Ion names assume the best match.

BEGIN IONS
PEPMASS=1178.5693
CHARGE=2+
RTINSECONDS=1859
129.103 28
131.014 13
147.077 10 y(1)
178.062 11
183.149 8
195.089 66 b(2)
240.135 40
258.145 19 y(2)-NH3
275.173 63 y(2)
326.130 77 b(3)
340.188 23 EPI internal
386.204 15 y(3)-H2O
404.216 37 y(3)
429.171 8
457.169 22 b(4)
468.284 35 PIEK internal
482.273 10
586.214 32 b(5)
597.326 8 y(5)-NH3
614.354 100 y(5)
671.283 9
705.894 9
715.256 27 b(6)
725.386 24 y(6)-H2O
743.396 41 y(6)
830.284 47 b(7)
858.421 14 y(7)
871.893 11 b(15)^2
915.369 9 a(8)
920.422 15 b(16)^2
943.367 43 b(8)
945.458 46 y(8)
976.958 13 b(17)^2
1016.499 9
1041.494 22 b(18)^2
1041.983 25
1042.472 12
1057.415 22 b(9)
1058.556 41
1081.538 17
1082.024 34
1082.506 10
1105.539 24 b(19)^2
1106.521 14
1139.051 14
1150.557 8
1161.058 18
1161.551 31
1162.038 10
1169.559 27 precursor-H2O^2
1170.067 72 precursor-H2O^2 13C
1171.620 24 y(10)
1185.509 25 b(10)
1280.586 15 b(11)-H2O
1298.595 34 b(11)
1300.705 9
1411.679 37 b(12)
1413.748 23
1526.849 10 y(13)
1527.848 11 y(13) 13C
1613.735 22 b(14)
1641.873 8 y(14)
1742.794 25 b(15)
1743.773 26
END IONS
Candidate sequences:
  GHMMEEDINKILSDEPIEKQ (confident)
Source protein: MIP18 family-like domain-containing protein (MMP1615, Q6LWU1)
Protein positions: 80-99
Taxon: Methanococcus maripaludis
Neutral mass: 2355.124 Da

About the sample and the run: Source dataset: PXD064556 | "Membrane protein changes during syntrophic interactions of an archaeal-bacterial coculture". Organisms in this study: Nitratidesulfovibrio vulgaris str. Hildenborough and Methanococcus maripaludis S2. The sample: material: whole cells; medium: CCMA medium, anaerobic, 37 °C; time: stationary phase. Digested with trypsin. Fragmentation: HCD; instrument: Orbitrap Exploris 480.